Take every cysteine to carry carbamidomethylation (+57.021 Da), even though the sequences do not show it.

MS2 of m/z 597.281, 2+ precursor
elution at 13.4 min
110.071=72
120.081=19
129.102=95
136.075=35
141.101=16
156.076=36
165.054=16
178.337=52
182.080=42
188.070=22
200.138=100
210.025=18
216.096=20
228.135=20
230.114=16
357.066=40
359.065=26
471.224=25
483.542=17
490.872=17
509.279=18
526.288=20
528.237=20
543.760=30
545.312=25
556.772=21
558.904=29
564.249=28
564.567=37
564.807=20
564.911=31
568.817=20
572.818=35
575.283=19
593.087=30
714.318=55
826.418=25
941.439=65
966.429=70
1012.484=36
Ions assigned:
182.080,y1
966.429,y8
228.135,b2
826.418,b7
941.439,b8
471.224,b8²⁺
1012.484,b9
200.138,a2
136.075,imm. Y
Rank 1: NIARNEQDAY
ID confidence: 80%
Alternative assignments: anything else (20%)

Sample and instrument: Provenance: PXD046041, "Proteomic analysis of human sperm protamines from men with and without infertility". Material from Homo sapiens was analysed. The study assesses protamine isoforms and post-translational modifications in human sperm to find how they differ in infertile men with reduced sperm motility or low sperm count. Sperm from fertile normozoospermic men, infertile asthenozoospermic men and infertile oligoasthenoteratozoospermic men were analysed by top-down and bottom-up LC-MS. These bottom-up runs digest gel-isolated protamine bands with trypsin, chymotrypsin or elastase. Experimental condition: material: sperm; extract: acid-extracted protamines, gel bands of protamine 1 and 2. The proteins underwent chymotrypsin digestion. The instrument in this experiment was Orbitrap Fusion Lumos.